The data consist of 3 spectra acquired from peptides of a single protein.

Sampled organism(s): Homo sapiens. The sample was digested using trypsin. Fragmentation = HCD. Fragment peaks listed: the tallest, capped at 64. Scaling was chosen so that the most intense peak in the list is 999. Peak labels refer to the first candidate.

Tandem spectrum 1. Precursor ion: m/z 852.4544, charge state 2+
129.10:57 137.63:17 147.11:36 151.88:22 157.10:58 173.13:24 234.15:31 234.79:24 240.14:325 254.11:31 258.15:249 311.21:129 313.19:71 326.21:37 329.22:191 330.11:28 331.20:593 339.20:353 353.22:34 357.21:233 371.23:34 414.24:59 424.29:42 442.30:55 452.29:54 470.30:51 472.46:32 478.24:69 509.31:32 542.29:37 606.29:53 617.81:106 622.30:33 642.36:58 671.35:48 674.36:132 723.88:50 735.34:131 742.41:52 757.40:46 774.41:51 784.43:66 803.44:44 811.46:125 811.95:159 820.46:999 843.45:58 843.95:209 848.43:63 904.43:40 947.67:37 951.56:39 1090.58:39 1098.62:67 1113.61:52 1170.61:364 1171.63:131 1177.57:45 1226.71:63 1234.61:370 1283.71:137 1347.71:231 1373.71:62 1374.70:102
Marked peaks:
820.46: precursor-64^2+
331.20: y3
1234.61: y11
1170.61: y11-64
339.20: b4-18
240.14: b3-18
258.15: b3
357.21: b4
1347.71: y12
843.95: precursor-17^2+
329.22: a4
674.36: y12^2+
735.34: y6
617.81: y11^2+
313.19: y3-18
478.24: y4
1098.62: b11
784.43: y7-64
848.43: y7
1373.71: b13
414.24: y4-64
843.45: precursor-18^2+
157.10: b2
642.36: y12-64^2+
129.10: a2
442.30: a5
452.29: b5-18
606.29: y5
742.41: y14-64^2+
470.30: b5
774.41: y14^2+
723.88: y13^2+
951.56: b10-18
1090.58: y9
542.29: y5-64
147.11: y1
371.23: internal KLE
353.22: internal KLE-18
509.31: b6-18
234.15: y2
Top candidate: VGTVIGSNKLEQM(+15.99)PSK, probability 99%

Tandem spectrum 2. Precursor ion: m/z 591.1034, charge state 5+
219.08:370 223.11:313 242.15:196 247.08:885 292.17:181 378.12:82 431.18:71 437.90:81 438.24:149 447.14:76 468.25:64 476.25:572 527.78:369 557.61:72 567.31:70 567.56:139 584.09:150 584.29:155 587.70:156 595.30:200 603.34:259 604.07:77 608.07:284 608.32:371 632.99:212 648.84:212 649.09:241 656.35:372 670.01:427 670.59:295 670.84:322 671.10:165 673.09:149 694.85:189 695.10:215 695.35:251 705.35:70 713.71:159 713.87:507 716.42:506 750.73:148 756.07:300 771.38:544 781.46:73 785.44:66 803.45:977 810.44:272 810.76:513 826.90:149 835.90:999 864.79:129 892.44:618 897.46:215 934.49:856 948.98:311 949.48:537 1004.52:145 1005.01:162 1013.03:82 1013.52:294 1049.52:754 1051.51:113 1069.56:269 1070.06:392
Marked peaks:
835.90: y12^2+
892.44: y13^2+
476.25: y10^3+
771.38: y11^2+
949.48: y14^2+ M+1
713.87: y10^2+
1070.06: y16^2+ M+1
656.35: y9^2+
527.78: y7^2+
948.98: y14^2+
756.07: y17^3+
810.44: y18^3+
1069.56: y16^2+
603.34: y4-18
632.99: y14^3+
595.30: y13^3+
587.70: precursor-17^5+
826.90: y12-18^2+
864.79: y19^3+
1013.03: y15^2+
437.90: y9^3+
557.61: y12^3+
705.35: y10-17^2+
Top candidate: GTNSYYKLQLLEDDKENRYWIFR, probability 99%

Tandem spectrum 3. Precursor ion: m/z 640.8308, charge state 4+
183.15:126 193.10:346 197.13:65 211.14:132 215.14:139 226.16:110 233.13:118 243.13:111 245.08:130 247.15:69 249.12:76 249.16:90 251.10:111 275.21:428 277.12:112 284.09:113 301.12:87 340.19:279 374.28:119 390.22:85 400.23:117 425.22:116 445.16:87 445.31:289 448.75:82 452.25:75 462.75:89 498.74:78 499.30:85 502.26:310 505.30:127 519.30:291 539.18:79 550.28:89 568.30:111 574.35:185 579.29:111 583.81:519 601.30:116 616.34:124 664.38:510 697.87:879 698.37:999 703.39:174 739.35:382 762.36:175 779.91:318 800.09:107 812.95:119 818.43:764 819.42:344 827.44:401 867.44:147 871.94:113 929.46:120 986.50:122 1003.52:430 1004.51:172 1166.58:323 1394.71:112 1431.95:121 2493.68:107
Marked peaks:
698.37: b11^2+ M+1
697.87: b11^2+
818.43: y7
583.81: b9^2+
664.38: b5
1003.52: y9
275.21: y2
827.44: b6
1166.58: y10
502.26: y9^2+
519.30: b8^2+
445.31: y4
340.19: internal PLE
574.35: y5
762.36: y13^2+
703.39: y6
867.44: y15^2+
215.14: internal LE-28
211.14: internal PL
245.08: internal DE
183.15: internal PL-28
986.50: y9-17
929.46: b15^2+
374.28: y3
233.13: a2
871.94: b14^2+
1394.71: b11
243.13: internal LE
226.16: internal PK
462.75: b7^2+
301.12: internal GQD
499.30: b4-18
Top candidate: YPKKFYPLEIDYGQDEEAVKK, probability 99%

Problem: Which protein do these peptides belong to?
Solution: Poly [ADP-ribose] polymerase 1 (PARP1, P09874).

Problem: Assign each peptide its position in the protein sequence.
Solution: GTNSYYKLQLLEDDKENRYWIFR (565-587), VGTVIGSNKLEQMPSK (592-607), YPKKFYPLEIDYGQDEEAVKK (634-654).

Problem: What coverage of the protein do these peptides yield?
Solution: The covered part amounts to 60 of 1014 residues (6%).